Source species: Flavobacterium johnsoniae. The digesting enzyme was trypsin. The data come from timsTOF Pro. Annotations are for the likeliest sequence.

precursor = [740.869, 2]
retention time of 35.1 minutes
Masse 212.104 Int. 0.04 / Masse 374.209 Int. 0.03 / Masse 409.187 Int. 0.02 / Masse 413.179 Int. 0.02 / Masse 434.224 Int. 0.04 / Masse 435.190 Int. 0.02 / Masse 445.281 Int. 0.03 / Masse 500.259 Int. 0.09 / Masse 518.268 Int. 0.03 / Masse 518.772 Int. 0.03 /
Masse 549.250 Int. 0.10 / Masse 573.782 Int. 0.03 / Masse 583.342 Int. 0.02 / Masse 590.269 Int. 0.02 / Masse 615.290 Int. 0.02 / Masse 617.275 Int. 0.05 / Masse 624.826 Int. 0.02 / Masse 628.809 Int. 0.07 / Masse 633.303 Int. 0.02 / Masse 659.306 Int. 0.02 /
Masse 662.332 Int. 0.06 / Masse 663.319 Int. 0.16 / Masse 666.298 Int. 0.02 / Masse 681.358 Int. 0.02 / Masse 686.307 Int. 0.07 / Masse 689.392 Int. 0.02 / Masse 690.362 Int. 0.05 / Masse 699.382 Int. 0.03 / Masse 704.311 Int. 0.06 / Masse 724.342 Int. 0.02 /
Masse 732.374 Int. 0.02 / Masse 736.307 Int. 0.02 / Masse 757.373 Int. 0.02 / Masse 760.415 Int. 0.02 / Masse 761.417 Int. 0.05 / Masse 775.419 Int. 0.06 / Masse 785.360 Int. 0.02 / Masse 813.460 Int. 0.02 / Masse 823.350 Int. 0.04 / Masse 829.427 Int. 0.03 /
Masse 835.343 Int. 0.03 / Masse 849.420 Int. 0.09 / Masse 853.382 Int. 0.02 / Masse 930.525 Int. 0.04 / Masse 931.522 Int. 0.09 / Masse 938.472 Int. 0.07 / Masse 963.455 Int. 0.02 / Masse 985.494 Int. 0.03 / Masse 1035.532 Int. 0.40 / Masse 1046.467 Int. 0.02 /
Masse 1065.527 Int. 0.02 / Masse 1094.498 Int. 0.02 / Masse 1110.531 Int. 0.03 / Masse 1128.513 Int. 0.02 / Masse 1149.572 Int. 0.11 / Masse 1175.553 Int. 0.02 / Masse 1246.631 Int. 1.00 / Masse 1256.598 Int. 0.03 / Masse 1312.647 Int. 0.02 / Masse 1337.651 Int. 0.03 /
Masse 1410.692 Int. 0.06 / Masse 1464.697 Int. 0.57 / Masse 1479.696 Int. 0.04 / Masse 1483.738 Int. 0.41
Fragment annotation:
m/z 374.209: int PYL
m/z 434.224: y4
m/z 518.268: y9^2
m/z 518.772: y9^2 13C
m/z 549.250: y5
m/z 662.332: y6
m/z 775.419: y7
m/z 938.472: y8
m/z 1035.532: y9
m/z 1149.572: y10
m/z 1246.631: y11
Proposed sequence: AYPNPYLLDTGEK
Match confidence: 0.99
Mods: none | Molecular formula: C68H101N15O22 | Theoretical neutral mass: 1479.7246 Da | Share of listed intensity explained: 41% | Bond coverage: 8 of 12 | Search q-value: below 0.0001 | Protein: Uncharacterized protein (Fjoh_4154, A5FCA6) | Residues: 34-46 | Protein's organism: Flavobacterium johnsoniae | Residues the ladder does not order: A1-Y2, T10-K13
Likely co-fragmented peptide: QPFFNSVYPNNR, charge 2, m/z 741.86; its peaks: y4 500.259, y5 663.319, y7 849.420, y8 963.455, y9 1110.531